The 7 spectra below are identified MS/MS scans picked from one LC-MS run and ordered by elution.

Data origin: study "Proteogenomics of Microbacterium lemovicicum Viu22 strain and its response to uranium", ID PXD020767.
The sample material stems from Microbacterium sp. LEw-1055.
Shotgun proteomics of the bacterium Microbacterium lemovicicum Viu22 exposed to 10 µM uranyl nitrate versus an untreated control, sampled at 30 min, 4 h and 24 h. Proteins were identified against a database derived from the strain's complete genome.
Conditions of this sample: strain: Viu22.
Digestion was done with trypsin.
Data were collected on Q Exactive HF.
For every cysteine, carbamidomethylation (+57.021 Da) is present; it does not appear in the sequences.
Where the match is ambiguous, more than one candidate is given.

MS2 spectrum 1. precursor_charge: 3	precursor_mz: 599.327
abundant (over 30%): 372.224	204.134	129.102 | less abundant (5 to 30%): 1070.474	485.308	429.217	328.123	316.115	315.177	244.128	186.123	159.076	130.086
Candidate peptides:
1) TGRNPQTGEEIKIPAGK, probability 0.90
Mods: none
Formula: C76H130N24O26
Peaks accounted for: 129.102 y1-H2O | 130.086 y1-NH3 | 159.076 b2 | 186.123 y2-H2O | 204.134 y2 | 315.177 b3 | 316.115 internal-GEE | 372.224 y4 | 429.217 b4 | 485.308 y5 | 1070.474 b10

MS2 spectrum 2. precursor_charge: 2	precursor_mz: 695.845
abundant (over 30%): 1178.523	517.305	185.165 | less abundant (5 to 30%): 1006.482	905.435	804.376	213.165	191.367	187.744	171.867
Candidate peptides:
1) IVGDTTGDDGTLAR, probability 0.90
Mods: none
Formula: C56H95N17O24
Peaks accounted for: 185.165 a2 | 517.305 y5 | 804.376 y8 | 905.435 y9 | 1006.482 y10 | 1178.523 y12

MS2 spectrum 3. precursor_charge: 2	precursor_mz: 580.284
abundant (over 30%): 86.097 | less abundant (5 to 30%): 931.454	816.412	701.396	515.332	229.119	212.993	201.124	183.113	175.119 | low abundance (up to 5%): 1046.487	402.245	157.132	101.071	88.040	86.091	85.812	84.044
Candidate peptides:
1) LDDDGEIQVR, probability 0.99
Mods: none
Formula: C47H78N14O20
Peaks accounted for: 84.044 imm E-H2O | 86.097 imm L/I | 88.040 imm D | 101.071 imm Q | 175.119 y1 | 201.124 a2 | 229.119 b2 | 402.245 y3 | 515.332 y4 | 701.396 y6 | 816.412 y7 | 931.454 y8 | 1046.487 y9

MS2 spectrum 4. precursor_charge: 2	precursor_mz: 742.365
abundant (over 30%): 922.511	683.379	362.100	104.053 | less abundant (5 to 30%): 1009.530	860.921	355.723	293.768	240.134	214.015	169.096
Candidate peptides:
1) MDDLSPAAPAAPATR, probability 0.90
Mods: none
Formula: C62H102N18O22S
Peaks accounted for: 104.053 imm M | 169.096 internal-PA | 240.134 internal-PAA | 362.100 b3 | 683.379 y7 | 922.511 y10 | 1009.530 y11

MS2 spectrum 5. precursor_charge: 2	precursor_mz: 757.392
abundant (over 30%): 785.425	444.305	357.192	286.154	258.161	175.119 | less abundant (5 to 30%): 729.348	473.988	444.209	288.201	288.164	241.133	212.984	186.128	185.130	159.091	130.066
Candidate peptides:
1) WVALSGDPEDIRR, probability 0.90
Mods: none
Formula: C66H104N20O21
Peaks accounted for: 159.091 imm W | 175.119 y1 | 185.130 internal-AL | 258.161 a2 | 286.154 b2 | 357.192 b3 | 444.305 y3 | 785.425 y6

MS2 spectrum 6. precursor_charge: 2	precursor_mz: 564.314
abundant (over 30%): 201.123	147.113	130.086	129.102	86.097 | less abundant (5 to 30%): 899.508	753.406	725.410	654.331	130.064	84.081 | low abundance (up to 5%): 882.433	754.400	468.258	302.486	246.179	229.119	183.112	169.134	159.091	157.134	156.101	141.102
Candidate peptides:
1) DIPVRDWVK, probability 0.90
Mods: none
Formula: C52H82N14O14
Peaks accounted for: 84.081 imm K-NH3 | 86.097 imm L/I | 129.102 y1-H2O | 130.086 y1-NH3 | 147.113 y1 | 159.091 imm W | 201.123 a2 | 229.119 b2 | 246.179 y2 | 468.258 internal-PVRD | 654.331 internal-PVRDW | 753.406 internal-PVRDWV | 882.433 b7 | 899.508 y7

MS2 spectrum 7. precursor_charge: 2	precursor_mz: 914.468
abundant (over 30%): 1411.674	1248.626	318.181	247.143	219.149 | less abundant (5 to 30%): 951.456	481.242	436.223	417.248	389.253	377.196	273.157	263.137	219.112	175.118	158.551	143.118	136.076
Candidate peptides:
1) VFAVYPSLTGSITDAMR, probability 0.90
Mods: none
Formula: C82H130N20O25S
Peaks accounted for: 136.076 imm Y | 175.118 y1 | 219.112 internal-FA | 219.149 a2 | 247.143 b2 | 263.137 internal-VY | 318.181 b3 | 377.196 y3 | 389.253 a4 | 417.248 b4 | 481.242 internal-FAVY | 951.456 y9 | 1248.626 y12 | 1411.674 y13